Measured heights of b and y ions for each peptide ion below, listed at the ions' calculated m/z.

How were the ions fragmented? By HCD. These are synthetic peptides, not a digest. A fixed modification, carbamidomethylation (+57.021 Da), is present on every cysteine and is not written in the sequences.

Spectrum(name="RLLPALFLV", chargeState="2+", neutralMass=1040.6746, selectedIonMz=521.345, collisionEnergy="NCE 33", peaks=[(118.086, 7, "y1"), (231.170, 17, "y2"), (332.729, 2, "b6 2+"), (383.277, 3, "b3"), (406.263, 1, "b7 2+"), (551.366, 22, "b5"), (664.450, 88, "b6"), (811.519, 100, "b7"), (924.603, 10, "b8")])

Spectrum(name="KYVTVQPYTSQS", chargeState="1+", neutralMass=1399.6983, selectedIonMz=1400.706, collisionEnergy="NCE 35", peaks=[(234.108, 11, "y2"), (292.166, 9, "b2"), (321.140, 8, "y3"), (391.234, 35, "b3"), (422.188, 12, "y4"), (492.282, 23, "b4"), (591.350, 53, "b5"), (682.304, 100, "y6"), (719.409, 87, "b6"), (810.363, 19, "y7"), (816.461, 7, "b7"), (979.525, 12, "b8"), (1010.479, 1, "y9"), (1080.572, 10, "b9"), (1167.604, 5, "b10"), (1295.663, 5, "b11")])

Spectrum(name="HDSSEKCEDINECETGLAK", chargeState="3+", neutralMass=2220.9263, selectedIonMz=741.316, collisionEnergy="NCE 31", peaks=[(147.113, 29, "y1"), (218.150, 40, "y2"), (253.093, 78, "b2"), (331.234, 11, "y3"), (340.125, 6, "b3"), (388.255, 21, "y4"), (422.666, 15, "b7 2+"), (427.157, 8, "b4"), (487.188, 34, "b8 2+"), (489.303, 29, "y5"), (544.701, 100, "b9 2+"), (556.200, 40, "b5"), (601.243, 33, "b10 2+"), (618.346, 18, "y6"), (658.265, 16, "b11 2+"), (684.295, 24, "b6"), (722.786, 15, "b12 2+"), (778.376, 46, "y7"), (802.801, 8, "b13 2+"), (833.874, 7, "y14 2+"), (907.419, 48, "y8"), (946.357, 18, "b16 2+"), (973.368, 9, "b8"), (985.427, 28, "y17 2+"), (1021.462, 79, "y9"), (1042.941, 32, "y18 2+"), (1088.395, 17, "b9"), (1134.546, 24, "y10"), (1249.573, 18, "y11"), (1538.646, 7, "y13")])